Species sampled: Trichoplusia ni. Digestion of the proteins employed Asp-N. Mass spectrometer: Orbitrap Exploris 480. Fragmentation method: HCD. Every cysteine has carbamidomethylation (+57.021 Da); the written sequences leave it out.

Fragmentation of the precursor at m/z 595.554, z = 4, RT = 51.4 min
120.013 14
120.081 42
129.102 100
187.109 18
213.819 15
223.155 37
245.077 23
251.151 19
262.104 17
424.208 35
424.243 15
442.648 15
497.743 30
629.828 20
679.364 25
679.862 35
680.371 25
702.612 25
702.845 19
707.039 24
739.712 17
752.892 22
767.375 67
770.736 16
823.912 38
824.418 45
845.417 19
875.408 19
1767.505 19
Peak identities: 262.10: y(2); 845.42: y(7); 629.83: y(10)^2; 679.36: y(11)^2; 752.89: y(12)^2; 875.41: b(8); 245.08: y(2)-17; 120.08: Imm-F; 679.86: y(11)^2 isotope
Best hit: DRKEGMSAFVEKRPPNFKNE (confidence 90%)
Theoretical neutral mass: 2378.1801 Da
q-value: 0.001
Protein match: Probable enoyl-CoA hydratase, mitochondrial (LOC113492184, A0A7E5VAL7)
Protein's organism: Trichoplusia ni